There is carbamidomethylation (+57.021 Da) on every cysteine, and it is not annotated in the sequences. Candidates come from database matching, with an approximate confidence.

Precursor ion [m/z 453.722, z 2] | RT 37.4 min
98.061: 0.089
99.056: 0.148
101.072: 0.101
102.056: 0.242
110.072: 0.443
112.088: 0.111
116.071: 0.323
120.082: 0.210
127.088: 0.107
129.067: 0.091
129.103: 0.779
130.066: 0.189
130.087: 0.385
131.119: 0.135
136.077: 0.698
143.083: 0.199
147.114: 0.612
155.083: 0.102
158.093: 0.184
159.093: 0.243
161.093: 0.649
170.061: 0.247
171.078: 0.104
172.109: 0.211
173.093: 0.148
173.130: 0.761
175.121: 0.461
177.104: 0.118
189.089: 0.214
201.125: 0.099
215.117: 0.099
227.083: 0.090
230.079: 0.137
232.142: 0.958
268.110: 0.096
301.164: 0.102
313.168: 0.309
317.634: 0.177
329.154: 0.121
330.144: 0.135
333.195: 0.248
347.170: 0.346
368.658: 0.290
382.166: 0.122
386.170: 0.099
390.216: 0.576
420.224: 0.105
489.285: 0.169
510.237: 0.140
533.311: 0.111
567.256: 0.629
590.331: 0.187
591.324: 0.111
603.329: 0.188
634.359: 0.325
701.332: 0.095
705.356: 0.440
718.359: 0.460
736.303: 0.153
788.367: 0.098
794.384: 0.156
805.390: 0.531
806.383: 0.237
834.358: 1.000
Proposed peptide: TSDNVGWK [firm, 99%]
Molecular formula: C39H59N11O14; Calculated mass: 905.4243 Da; Bonds covered: 7 of 7; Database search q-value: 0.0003; Protein: 30K protein 9 (692452, H9J4M5); Location: 149-156; Precursor neutral mass: 905.429 Da; Residues the ladder does not order: none
Assignments: y1 (147.114) | y2 (333.195) | y3 (390.216) | y4 (489.285) | y5 (603.329) | y6 (718.359) | y7 (805.390) | b2 (189.089) | y1-H2O (129.103) | y1-NH3 (130.087) | y6-NH3 (701.332) | y7-NH3 (788.367) | b2-H2O (171.078) | a2 (161.093) | DNVG internal (386.170) | W immonium (159.093)

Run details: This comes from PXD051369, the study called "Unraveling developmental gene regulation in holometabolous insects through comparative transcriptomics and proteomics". The origin of the sample is Bombyx mori. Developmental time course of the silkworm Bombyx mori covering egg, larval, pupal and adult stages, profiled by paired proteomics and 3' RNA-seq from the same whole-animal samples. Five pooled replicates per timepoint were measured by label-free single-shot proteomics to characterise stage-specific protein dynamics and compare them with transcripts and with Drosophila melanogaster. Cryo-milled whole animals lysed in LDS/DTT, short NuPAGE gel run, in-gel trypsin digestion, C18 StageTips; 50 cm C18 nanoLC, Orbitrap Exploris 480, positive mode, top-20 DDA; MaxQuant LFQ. enzyme=trypsin. The instrument was Orbitrap Exploris 480, and the fragmentation method was HCD.